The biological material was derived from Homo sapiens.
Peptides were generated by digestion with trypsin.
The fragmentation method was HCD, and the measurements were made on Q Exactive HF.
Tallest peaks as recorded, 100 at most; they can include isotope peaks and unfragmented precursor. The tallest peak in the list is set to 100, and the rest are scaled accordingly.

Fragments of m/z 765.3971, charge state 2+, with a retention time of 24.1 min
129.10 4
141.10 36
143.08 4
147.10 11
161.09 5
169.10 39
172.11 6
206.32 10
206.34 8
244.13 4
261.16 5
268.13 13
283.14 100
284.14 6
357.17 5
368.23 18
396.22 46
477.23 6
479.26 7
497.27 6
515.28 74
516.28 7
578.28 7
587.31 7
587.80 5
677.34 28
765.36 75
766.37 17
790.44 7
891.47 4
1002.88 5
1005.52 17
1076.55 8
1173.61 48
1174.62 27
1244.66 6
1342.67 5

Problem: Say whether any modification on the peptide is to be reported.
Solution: None.

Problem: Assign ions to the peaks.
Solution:
- y1-H2O+, 129.10
- a2+, 161.09
- y2-NH3+, 244.13
- y2+, 261.16
- b3-H2O+, 268.13
- internal PAN, 283.14
- internal PAN isotope, 284.14
- b4+, 357.17
- y4+, 477.23
- internal PANTI, 497.27
- y5+, 578.28
- y11++, 587.31
- y6+, 677.34
- y7+, 790.44
- y8+, 891.47
- y9+, 1005.52
- y10+, 1076.55
- y11+, 1173.61
- y12+, 1244.66

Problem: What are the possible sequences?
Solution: STPAPANTIVTSENK 0.99

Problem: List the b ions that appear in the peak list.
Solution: b4.

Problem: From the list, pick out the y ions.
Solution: y2, y4, y5, y6, y7, y8, y9, y10, y11 and y12.

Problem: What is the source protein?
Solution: Nuclear pore complex protein Nup153 (NUP153, P49790), residues 1031 to 1045.

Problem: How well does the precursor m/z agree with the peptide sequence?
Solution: The error is +4.1 ppm relative to the theoretical m/z of 765.3939.